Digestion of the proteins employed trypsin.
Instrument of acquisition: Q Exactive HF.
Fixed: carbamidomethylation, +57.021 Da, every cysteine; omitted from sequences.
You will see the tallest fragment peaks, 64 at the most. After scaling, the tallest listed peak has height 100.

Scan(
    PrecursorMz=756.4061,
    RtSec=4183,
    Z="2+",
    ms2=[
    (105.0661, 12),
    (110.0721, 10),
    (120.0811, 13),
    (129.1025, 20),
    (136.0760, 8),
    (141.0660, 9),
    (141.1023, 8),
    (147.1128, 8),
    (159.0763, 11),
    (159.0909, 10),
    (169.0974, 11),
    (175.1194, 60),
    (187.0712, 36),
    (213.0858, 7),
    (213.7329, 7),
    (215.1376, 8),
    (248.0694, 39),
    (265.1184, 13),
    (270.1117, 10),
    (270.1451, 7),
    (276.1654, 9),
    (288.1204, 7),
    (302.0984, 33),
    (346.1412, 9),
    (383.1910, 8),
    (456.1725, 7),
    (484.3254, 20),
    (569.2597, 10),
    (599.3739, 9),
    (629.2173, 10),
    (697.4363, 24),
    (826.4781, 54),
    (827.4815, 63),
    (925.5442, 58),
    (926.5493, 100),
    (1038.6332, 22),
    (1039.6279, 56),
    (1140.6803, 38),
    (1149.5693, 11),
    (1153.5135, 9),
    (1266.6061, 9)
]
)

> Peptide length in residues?
A total of 14 residues.

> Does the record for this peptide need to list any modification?
No.

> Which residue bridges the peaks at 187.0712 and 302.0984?
gap=115.0272; residue=aspartate (D); residue mass=115.0269

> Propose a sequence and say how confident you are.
{"GEDATLVEVNPLVR": 0.99}

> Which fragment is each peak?
mz,ion
159.0763,a2
175.1194,y1
187.0712,b2
288.1204,int(DAT)
302.0984,b3
456.1725,b5-18
484.3254,y4
569.2597,b6-18
697.4363,y6
826.4781,y7
925.5442,y8
1038.6332,y9

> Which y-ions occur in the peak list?
y1, y4, y6, y7, y8 and y9.

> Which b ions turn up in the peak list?
b2 and b3.